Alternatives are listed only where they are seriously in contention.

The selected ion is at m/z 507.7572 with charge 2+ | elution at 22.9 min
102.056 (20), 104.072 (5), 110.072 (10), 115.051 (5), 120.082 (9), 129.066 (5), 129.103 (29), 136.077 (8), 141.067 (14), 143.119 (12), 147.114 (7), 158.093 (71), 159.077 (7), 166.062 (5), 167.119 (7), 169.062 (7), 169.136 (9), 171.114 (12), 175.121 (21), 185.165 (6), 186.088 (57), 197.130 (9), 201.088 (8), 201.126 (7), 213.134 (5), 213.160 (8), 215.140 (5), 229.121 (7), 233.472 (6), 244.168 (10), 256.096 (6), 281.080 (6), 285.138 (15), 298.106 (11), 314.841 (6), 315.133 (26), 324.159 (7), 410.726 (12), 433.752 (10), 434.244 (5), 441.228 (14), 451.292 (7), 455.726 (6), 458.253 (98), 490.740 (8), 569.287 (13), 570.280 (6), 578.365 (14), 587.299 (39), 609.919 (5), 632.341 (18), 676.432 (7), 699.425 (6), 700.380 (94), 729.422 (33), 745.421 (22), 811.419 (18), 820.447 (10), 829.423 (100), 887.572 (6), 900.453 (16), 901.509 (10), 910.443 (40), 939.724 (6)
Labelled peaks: 829.42 = y6, 458.25 = y3, 700.38 = y5, 158.09 = a2, 186.09 = b2, 587.30 = y4, 315.13 = b3, 175.12 = y1, 102.06 = E immonium, 811.42 = y6-H2O, 900.45 = y7, 441.23 = y3-NH3, 569.29 = y4-H2O, 298.11 = b3-NH3, 201.09 = internal-AE, 169.06 = b2-NH3
Match: NAELEPWR - very high, 99%
PTMs: none | Elemental formula: C45H67N13O14 | Calculated monoisotopic mass: 1013.4930 Da | Error: +6.7 ppm | Share of listed intensity explained: 56% | Residues whose order the peaks leave open: P6-W7

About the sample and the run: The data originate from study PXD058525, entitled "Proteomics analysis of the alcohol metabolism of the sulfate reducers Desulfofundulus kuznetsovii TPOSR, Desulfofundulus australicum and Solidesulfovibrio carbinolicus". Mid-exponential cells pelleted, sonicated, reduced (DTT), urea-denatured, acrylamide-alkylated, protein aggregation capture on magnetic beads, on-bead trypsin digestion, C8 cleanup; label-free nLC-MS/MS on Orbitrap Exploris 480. Sample details: material: cells; genotype: wild type; treatment: electron donor: ethanol; dose: 20 mM; medium: sulfate basal medium with cobalt and vitamin B12; time: mid-exponential phase. Digestion enzyme: trypsin. Mass spectrometer Orbitrap Exploris 480, fragmentation HCD.